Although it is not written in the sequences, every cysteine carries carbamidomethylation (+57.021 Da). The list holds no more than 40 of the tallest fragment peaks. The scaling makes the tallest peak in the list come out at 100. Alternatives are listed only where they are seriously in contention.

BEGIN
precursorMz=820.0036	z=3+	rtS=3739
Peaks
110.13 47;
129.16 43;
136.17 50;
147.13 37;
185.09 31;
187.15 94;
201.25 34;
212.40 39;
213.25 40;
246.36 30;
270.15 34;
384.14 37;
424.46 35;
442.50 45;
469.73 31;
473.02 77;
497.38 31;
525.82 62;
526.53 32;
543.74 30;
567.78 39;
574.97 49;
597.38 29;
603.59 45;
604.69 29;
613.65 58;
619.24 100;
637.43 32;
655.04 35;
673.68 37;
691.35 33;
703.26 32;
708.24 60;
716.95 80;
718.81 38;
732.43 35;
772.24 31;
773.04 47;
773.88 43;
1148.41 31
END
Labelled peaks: 110.13 imm(H); 129.16 y1-H2O; 136.17 imm(Y); 147.13 y1; 384.14 b3; 525.82 b9^2; 574.97 y11^2; 619.24 y6; 732.43 y7; 772.24 b7; 1148.41 y11
Best match: DMHGDSEYN(deam)IM(ox)FGPDICGPGTK (70%); or DMHGDSEYNIM(ox)FGPDICGPGTK with an M+1 precursor (10%)
The extra dalton could be deamidation or an isotope peak.

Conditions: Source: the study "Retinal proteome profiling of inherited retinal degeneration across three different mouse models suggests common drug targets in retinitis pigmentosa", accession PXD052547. The origin of the sample is Mus musculus. Experimental condition: material: retina; genotype: RhoP23H/WT heterozygous; health: retinitis pigmentosa model (autosomal dominant). The sample was digested using trypsin. Instrument: Orbitrap Fusion Lumos; fragmentation: HCD. MS2 resolution: low (0.5 m/z tolerance).